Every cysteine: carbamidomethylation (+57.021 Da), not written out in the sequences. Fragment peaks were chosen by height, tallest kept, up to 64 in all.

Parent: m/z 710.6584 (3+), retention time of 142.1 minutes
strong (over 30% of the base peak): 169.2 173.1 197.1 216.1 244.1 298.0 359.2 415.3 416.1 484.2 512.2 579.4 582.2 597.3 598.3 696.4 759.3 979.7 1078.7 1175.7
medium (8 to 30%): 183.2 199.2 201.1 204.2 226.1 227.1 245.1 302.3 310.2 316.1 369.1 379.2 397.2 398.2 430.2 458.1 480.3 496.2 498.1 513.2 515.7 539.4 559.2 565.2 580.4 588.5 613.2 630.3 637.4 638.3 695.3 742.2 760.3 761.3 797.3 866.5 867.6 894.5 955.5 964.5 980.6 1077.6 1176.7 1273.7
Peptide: NEDVTAEPVLS[Phospho]TVLS[Phospho]PNGK - 0.90 / NEDVTAEPVLST[Phospho]VLS[Phospho]PNGK - 0.10
The doubt is over which residue is modified.
Bond coverage: 11 of 18
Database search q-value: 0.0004
Source protein: Allantoate permease (DAL5, P15365)
Position in protein: 28-46
Neutral mass: 2128.953 Da
Ions assigned (best match): [(597.3, "y6-H3PO4"), (415.3, "y4"), (244.1, "b2"), (359.2, "b3"), (216.1, "a2"), (598.3, "y6-H3PO4 iso1"), (759.3, "b7"), (484.2, "y5-H3PO4"), (696.4, "y7-H3PO4"), (582.2, "y5"), (559.2, "b5"), (226.1, "b2-H2O"), (637.4, "y12-H3PO4++"), (588.5, "y10++"), (1077.6, "y10-H3PO4"), (458.1, "b4"), (204.2, "y2"), (565.2, "y5-NH3"), (630.3, "b6"), (695.3, "y6"), (955.5, "b9"), (539.4, "y10-H3PO4++"), (613.2, "b6-NH3"), (760.3, "b7 iso1")]

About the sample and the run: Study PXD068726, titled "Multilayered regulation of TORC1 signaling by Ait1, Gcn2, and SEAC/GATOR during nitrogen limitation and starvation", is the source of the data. This one is from Saccharomyces cerevisiae. For digestion, trypsin was used. Spectra were acquired on Orbitrap Fusion Lumos. Fragment m/z values are accurate only to about 0.5.